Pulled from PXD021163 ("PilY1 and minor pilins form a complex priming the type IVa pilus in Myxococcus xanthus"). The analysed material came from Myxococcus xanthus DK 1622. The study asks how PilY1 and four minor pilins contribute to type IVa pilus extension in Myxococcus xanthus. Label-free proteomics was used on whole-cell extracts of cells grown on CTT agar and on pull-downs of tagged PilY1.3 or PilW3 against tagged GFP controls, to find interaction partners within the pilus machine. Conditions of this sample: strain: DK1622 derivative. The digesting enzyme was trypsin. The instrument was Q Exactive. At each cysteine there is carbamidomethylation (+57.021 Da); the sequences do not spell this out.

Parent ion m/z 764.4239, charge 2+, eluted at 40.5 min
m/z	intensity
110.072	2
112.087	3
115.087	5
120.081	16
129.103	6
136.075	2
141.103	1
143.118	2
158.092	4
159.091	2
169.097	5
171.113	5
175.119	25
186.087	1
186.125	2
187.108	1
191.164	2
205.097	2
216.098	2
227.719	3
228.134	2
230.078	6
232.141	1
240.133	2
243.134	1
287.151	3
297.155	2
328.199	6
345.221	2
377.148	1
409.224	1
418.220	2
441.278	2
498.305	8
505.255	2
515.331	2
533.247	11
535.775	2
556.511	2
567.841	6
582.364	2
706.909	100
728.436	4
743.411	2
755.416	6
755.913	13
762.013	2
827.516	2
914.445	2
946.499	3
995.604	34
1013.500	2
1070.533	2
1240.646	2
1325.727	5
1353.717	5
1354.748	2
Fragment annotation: y1 +R at 175.119, y3 +GL at 345.221, y5 +GL at 515.331, y7 +NV at 728.436, y8 +V at 827.516, y10 +PA at 995.604, y10²⁺ at 498.305, y14²⁺ at 706.909, b3 +DGG at 230.078, b4 +F at 377.148, b5 +R at 533.247, b9 at 914.445, b10 +V at 1013.500, b11 +G at 1070.533, b11²⁺ at 535.775, b13 +LG at 1240.646, b14 +L at 1353.717, y1-NH3 at 158.092, y3-NH3 at 328.199, y4-NH3 at 441.278, y11-NH3²⁺ at 567.841, a5 at 505.255, a14 at 1325.727, parent-H2O²⁺ at 755.416, parent-NH3²⁺ at 755.913, int PA-CO at 141.103, int AV-CO at 143.118, int PA at 169.097, int AV at 171.113, int GF at 205.097, int GLG at 228.134, int GGFR at 418.220, immonium R-NH3 at 112.087, immonium F at 120.081
First choice: DGGFRPAVNVGLGLR, 0.99
Monoisotopic mass: 1526.8318 Da | Precursor error: +1.0 ppm | Matched intensity: 86% | Cleavages seen: 12 of 14 | Protein: Outer membrane beta-barrel domain-containing protein (MXAN_1329, Q1DCN7) | Location: 189-203 | Order taken from the database: P6-A7